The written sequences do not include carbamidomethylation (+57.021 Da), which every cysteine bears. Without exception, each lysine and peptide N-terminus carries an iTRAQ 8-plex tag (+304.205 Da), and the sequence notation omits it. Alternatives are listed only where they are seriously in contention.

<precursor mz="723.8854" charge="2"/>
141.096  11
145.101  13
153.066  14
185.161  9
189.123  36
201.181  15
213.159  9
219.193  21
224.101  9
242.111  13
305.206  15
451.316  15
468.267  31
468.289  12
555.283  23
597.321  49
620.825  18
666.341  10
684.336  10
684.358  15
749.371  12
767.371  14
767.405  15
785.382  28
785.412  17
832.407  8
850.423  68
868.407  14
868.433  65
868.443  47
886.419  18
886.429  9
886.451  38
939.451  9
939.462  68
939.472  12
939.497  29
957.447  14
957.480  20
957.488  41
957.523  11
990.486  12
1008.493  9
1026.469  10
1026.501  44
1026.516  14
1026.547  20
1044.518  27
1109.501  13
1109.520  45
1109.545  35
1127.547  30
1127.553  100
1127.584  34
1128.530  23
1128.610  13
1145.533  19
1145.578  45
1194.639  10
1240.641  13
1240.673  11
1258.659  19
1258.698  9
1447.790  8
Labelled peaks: 189.123 y2; 468.267 b1; 597.321 b2; 666.341 b3-H2O; 684.358 b3; 785.412 b4; 868.433 b5-H2O; 886.451 b5; 939.472 b6-H2O; 957.480 b6; 1026.501 b7-H2O; 1044.518 b7; 1127.553 b8-H2O; 1145.578 b8; 1240.641 b9-H2O; 1258.659 b9
Match: YESTTASTLVA
Est. probability: 0.99
Modified residues: only the fixed ones
Formula: C56[13C]7H103N14[15N]O23
Calculated mass: 1445.7556 Da
Precursor error: +0.4 ppm
Explained intensity: 37%
Measured neutral mass: 1445.756 Da
Order not shown by the fragments: V10-A11

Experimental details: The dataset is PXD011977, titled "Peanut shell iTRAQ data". Organism: Arachis hypogaea. Experimental condition: run type: fraction series; material: shell; extract: high-pH reversed-phase peptide fraction; itraq channels: mixed treatment conditions. The enzyme used for digestion was trypsin. Recorded on TripleTOF 5600.